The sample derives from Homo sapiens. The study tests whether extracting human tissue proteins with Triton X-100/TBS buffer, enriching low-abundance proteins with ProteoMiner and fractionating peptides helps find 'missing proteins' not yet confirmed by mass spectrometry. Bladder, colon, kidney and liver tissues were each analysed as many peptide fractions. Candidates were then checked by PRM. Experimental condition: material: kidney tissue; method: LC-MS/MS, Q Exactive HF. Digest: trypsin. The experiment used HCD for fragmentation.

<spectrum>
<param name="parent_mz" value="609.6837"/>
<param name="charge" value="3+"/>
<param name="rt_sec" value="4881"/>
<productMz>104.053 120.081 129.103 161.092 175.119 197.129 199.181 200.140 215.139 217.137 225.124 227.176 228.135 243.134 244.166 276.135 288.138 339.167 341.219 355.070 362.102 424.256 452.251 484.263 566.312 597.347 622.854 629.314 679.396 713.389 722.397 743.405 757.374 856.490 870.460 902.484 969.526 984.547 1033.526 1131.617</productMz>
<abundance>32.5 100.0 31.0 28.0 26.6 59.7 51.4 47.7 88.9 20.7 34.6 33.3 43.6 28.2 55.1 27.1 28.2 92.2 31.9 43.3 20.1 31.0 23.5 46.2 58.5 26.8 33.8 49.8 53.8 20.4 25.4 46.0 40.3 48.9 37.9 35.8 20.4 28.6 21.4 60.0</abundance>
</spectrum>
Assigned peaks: 120.081 immonium F; 129.103 y1-H2O; 199.181 int(IL-CO); 200.140 int(LN-CO); 215.139 a2; 225.124 b2-H2O; 227.176 int(IL); 228.135 int(LN); 243.134 b2; 244.166 y2; 276.135 int(FQ); 339.167 b3-H2O; 341.219 int(LNI); 452.251 b4-H2O; 484.263 y8-NH3^2+; 566.312 y9^2+; 622.854 y10^2+; 679.396 y11^2+; 743.405 y6; 856.490 y7; 984.547 y8; 1131.617 y9
First choice: ELNILIFQLNQEKPK - 0.99
Modified residues: none; Calculated monoisotopic mass: 1826.0302 Da; Error: -0.5 ppm; Cleavages seen: 8 of 14; Protein: Mitogen-activated protein kinase kinase kinase 21 (MAP3K21, Q5TCX8); Position in protein: 478-492; Observed mass: 1826.029 Da; Order not shown by the fragments: E1-L2, N3-I4, N10-K13, P14-K15